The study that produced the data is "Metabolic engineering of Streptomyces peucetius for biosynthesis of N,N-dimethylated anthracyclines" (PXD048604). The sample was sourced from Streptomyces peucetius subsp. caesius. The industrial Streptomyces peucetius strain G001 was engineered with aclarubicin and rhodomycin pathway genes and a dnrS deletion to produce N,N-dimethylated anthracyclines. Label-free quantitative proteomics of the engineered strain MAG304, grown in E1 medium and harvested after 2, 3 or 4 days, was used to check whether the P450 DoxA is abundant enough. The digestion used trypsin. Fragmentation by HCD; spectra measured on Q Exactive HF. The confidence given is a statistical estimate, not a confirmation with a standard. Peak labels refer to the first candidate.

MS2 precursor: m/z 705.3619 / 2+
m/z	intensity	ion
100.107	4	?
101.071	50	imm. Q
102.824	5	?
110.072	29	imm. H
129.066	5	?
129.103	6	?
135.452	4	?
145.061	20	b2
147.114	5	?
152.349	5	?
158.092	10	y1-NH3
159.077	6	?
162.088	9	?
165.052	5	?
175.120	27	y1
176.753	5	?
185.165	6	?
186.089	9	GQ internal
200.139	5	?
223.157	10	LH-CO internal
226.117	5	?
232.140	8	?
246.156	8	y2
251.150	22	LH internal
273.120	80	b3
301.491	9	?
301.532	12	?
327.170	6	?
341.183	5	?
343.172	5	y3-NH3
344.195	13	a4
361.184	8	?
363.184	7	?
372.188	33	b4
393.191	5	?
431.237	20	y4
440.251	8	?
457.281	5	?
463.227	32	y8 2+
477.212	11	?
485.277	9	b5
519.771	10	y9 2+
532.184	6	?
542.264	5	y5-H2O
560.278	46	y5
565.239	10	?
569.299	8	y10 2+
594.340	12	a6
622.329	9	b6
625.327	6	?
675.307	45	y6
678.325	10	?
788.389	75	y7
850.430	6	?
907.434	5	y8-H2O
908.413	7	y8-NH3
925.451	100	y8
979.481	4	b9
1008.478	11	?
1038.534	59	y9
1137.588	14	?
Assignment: SGQVLHLDEANAR
Confidence: confident
Formula: C58H96N20O21
Share of listed intensity explained: 77%
Observed mass: 1408.709 Da
Order taken from the database: S1-G2, A10-N11
Probable second peptide in the scan: TGDQGTTALGDMSR, 2+, precursor 705.32. Ions: b2 = 159.077; y3 = 393.191; y5 = 565.239; y6 = 678.325; y10 = 1008.478